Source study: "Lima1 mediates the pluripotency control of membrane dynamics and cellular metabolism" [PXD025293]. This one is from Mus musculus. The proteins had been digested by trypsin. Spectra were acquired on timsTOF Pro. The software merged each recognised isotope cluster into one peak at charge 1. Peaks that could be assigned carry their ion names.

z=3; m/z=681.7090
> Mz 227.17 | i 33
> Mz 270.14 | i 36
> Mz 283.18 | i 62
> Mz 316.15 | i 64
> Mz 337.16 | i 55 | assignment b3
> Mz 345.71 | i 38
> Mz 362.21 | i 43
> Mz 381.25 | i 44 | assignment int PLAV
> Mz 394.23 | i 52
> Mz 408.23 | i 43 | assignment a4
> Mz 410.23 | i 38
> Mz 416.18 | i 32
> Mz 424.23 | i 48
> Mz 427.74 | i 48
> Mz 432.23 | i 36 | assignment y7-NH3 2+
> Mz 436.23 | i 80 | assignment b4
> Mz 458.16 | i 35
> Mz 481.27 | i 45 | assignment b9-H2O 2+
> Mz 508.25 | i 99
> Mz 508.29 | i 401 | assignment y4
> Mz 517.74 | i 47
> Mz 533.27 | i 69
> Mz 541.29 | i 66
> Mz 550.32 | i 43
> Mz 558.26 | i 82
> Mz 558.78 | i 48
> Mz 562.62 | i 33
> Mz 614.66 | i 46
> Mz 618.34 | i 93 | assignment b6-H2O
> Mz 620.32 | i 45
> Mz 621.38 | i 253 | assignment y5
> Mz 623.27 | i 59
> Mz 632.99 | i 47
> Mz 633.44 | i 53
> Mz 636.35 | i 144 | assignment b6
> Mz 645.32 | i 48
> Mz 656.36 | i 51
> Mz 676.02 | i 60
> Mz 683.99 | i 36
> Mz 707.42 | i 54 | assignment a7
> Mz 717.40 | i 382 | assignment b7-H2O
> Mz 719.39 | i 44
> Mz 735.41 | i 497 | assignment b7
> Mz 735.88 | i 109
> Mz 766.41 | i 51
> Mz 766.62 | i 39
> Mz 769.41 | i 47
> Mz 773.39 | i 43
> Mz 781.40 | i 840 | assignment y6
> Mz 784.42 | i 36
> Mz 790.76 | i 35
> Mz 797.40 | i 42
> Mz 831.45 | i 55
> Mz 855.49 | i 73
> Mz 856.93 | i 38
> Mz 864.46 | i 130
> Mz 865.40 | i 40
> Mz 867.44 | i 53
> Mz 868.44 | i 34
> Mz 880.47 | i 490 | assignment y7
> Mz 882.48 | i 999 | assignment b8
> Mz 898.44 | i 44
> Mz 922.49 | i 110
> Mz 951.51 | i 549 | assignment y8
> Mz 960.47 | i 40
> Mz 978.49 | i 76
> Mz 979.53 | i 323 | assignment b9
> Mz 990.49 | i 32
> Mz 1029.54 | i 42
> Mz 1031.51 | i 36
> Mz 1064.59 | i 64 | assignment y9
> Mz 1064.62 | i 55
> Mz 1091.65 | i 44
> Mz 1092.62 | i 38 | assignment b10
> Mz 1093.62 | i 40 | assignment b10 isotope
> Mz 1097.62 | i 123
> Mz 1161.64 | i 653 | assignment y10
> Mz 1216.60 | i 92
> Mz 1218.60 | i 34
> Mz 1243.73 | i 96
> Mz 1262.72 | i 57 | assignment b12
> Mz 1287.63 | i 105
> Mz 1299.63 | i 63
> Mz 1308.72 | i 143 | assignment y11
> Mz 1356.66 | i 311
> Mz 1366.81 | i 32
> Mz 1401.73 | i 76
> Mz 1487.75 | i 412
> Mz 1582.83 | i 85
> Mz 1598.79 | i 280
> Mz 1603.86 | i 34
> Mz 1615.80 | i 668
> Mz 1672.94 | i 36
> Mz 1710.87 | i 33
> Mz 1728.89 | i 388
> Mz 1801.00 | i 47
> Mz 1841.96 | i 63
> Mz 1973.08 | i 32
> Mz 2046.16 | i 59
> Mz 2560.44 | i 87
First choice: AQHVLSVFPLAVC[Carbamidomethyl]IFSVR (confidence 99%)
Modifications: carbamidomethylation on C13
Elemental formula: C95H151N25O23S
Error: -4.1 ppm
Intensity explained: 51%
Bond coverage: 11 of 17
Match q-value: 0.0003
Source protein: Ceramide synthase 5 (Cers5, Q9D6K9)
Protein positions: 44-61
Organism: Mus musculus
Neutral mass: 2042.105 Da